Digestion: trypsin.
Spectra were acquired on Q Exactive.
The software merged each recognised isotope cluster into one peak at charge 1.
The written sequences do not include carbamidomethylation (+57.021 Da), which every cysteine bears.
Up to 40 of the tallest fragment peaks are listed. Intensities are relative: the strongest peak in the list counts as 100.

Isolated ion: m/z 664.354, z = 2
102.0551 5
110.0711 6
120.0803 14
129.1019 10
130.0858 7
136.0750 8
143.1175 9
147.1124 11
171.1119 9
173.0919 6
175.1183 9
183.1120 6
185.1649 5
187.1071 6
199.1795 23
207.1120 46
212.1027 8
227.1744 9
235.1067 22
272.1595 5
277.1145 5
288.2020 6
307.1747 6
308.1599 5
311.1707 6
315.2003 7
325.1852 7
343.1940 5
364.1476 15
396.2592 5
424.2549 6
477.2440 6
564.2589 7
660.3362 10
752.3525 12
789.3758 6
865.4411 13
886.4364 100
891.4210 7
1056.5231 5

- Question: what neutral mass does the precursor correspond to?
  Taking the proton mass 1.00728 off the m/z and then multiplying by 2 gives 1326.693 Da.

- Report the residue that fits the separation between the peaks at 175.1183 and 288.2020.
  The peaks are 113.0837 apart, matching leucine or isoleucine (L/I) with residue mass 113.0841.

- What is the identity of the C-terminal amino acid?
  Arginine (R)

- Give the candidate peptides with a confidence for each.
  VATGLPEGWEIR
Confidence in the match: firm

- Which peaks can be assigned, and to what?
  886.44: y_7+
660.34: y_5+
171.11: b_2+
143.12: a_2+
175.12: y_1+
424.25: b_5-H2O+
311.17: b_4-H2O+
288.20: y_2+
343.19: internal ATGL
272.16: b_3+
102.06: immonium E

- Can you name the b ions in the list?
  b2 and b3.

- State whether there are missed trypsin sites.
  Zero.